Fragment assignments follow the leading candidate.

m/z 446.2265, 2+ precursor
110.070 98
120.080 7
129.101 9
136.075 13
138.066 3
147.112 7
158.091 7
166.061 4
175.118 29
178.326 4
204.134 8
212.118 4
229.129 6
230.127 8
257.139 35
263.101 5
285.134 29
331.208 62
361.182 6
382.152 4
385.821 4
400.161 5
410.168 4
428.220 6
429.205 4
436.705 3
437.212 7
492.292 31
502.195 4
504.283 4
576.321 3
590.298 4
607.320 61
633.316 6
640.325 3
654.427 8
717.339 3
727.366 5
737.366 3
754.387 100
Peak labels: 754.387: y(6), 110.070: imm(H), 607.320: y(5), 257.139: a(2), 492.292: y(4), 285.134: b(2), 175.118: y(1), 158.091: y(1)-17, 120.080: imm(F), 229.129: y(2)-17, 400.161: b(3), 263.101: FD internal, 590.298: y(5)-17, 410.168: FDF internal, 382.152: b(3)-18, 717.339: b(6), 737.366: y(6)-17
Hits:
#1 HFDFVAR (very high, 99%)
Chemical formula: C42H58N12O10
Residues the ladder does not order: F4-A6

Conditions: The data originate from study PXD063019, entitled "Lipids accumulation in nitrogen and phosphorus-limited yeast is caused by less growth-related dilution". Organisms in this study: Yarrowia lipolytica and Rhodotorula toruloides. Experimental condition: strain: IFO0880; material: cells; method: label-free data-dependent acquisition, Orbitrap Fusion Lumos. The protease here was trypsin. How were the ions fragmented? By HCD.